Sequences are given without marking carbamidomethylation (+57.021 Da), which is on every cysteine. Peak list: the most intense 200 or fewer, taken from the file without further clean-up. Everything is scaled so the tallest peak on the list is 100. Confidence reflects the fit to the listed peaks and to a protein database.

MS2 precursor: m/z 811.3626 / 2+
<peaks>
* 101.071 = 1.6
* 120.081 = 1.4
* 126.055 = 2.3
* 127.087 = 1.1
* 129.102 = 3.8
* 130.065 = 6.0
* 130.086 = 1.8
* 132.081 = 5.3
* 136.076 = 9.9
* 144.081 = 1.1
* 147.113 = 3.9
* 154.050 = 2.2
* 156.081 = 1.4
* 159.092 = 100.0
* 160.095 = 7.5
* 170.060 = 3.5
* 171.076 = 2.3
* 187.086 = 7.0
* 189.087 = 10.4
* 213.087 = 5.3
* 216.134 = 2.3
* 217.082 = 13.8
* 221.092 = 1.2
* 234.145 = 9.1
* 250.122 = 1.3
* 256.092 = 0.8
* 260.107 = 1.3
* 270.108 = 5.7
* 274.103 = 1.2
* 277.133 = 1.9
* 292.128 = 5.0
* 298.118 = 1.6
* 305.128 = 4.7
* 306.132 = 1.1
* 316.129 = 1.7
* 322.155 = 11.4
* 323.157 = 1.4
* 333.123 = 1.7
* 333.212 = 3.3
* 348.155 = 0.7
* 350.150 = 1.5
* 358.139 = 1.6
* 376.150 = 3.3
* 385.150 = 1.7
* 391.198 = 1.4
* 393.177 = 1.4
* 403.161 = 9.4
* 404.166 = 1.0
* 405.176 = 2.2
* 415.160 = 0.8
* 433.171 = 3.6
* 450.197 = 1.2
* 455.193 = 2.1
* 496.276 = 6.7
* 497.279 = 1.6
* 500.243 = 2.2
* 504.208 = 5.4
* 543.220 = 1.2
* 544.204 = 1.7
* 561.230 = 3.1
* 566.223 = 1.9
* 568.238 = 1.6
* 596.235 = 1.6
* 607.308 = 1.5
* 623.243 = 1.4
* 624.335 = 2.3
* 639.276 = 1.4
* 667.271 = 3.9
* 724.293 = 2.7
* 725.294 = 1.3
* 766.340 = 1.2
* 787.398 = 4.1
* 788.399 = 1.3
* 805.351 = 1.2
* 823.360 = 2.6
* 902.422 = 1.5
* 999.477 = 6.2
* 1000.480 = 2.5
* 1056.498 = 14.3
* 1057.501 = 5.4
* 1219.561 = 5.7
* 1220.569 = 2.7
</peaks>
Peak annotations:
147.11 y1
234.15 y2
333.21 y3
496.28 y4
624.34 y5
787.40 y6
902.42 y7
999.48 y8
500.24 y8++
1056.50 y9
1219.56 y10
217.08 b2
403.16 b3
566.22 b4
623.24 b5
129.10 y1-H2O
130.09 y1-NH3
216.13 y2-H2O
607.31 y5-NH3
385.15 b3-H2O
189.09 a2
213.09 internal-PD
221.09 internal-YG
270.11 internal-GPD
292.13 internal-YQ
298.12 internal-EW-H2O
316.13 internal-EW
322.16 internal-WY-CO
350.15 internal-WY
376.15 internal-PDY
391.20 internal-QYV
433.17 internal-YGPD
455.19 internal-YQY
504.21 internal-PDYQ
667.27 internal-PDYQY
766.34 internal-PDYQYV
101.07 Q immonium
136.08 Y immonium
159.09 W immonium
160.10 W immonium iso1
323.16 internal-WY-CO iso1
404.17 b3 iso1
497.28 y4 iso1
788.40 y6 iso1
1000.48 y8 iso1
1057.50 y9 iso1
1220.57 y10 iso1
Leading candidate: SEWYGPDYQYVSK, 0.99
PTMs: none; Monoisotopic mass: 1620.7096 Da; Error: +0.6 ppm; Explained intensity: 80%; Bond coverage: 11 of 12; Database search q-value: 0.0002; Organism: Synechococcus elongatus; Neutral mass: 1620.711 Da

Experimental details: The material is from Synechococcus elongatus PCC 7942 = FACHB-805. Recorded for this sample: strain: PCC 7942; material: isolated thylakoid membranes; genotype: wild type; medium: BG11; treatment: growth light (40 µmol photons m-2 s-1); time: 14 days. The proteins underwent trypsin digestion. The peptides were measured on Q Exactive.